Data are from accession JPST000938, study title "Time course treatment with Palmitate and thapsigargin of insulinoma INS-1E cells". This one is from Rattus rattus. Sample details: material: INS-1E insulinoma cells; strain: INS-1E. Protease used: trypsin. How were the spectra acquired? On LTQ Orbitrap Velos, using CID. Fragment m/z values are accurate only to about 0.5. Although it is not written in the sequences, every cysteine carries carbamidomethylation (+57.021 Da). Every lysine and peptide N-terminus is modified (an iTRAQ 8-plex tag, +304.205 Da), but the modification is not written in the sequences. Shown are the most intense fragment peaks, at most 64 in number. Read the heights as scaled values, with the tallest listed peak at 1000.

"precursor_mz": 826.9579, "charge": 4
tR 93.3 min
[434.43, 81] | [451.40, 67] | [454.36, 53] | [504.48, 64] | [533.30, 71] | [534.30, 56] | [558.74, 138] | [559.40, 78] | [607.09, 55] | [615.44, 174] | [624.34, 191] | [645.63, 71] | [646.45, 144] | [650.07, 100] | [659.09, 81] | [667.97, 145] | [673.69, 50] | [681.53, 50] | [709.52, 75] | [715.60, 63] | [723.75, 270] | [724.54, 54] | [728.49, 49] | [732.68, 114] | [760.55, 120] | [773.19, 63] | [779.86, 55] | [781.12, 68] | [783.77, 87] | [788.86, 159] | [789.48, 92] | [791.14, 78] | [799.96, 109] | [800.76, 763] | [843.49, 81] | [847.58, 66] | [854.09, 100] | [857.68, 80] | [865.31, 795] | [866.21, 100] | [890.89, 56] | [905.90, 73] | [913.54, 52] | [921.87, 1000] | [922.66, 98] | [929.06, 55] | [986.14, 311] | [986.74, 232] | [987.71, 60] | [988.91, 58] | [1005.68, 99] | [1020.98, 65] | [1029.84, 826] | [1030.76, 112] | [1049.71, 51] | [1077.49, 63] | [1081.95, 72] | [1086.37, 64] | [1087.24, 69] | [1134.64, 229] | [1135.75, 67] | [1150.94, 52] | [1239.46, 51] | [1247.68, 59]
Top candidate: EVLNSGTELSEIEPNVFLRPFLEVIR [very high, 99%]
Formula: C143[13C]7H242N37[15N]O45 | Precursor mass error: +0.1 ppm | Matched intensity: 55% | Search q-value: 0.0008 | Observed mass: 3303.802 Da
Marked peaks:
ion	m/z
y15²⁺	921.87
y17²⁺ or y8	1029.84
y14²⁺	865.31
y13²⁺	800.76
y16²⁺	986.14
b8	1134.64
b10²⁺	667.97
b3	646.45
b4	760.55
b11²⁺ or a4	732.68
b7	1005.68
b1	434.43
b8 iso1	1135.75
b5	847.58
y18²⁺	1086.37
b9	1247.68
y19²⁺	1150.94